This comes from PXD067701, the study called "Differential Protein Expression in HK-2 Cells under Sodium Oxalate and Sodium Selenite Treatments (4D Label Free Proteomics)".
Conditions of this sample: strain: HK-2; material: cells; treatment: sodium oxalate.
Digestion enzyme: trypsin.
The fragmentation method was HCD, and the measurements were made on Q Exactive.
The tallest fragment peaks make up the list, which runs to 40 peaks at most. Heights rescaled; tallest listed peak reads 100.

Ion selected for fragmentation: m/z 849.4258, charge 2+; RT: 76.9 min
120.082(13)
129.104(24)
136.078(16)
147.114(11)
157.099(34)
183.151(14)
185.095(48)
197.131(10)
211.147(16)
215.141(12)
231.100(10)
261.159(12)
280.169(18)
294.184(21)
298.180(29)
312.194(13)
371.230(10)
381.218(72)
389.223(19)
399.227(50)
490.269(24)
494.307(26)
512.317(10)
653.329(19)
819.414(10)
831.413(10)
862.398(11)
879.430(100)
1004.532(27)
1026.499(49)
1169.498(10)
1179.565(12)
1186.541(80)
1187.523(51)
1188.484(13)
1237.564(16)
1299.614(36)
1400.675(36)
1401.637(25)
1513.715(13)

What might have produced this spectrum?
  SPLTIC(cam)FPEYTGANK (confidence 99%)

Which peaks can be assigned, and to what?
ion	m/z
y1	147.114
y2	261.159
y4	389.223
y5	490.269
y6	653.329
y8	879.430
y9	1026.499
y10	1186.541
y11	1299.614
y12	1400.675
b2	185.095
b3	298.180
b4	399.227
b5	512.317
b7	819.414
y1-H2O	129.104
y8-NH3	862.398
y10-NH3	1169.498
b3-H2O	280.169
b4-H2O	381.218
b5-H2O	494.307
a2	157.099
a4	371.230
int. PL-CO	183.151
int. LT-H2O	197.131
int. PL	211.147
int. LT	215.141
int. PLT-H2O	294.184
int. PLT	312.194
imm F	120.082
imm Y	136.078

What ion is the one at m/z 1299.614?
At m/z 1299.614 the ion is y11, which denotes the last 11 residues (ICFPEYTGANK), charge 1+.

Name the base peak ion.
At m/z 879.430: y8, corresponding to the last 8 residues (PEYTGANK), charge 1+.

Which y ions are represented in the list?
y1, y2, y4, y5, y6, y8, y9, y10, y11 and y12.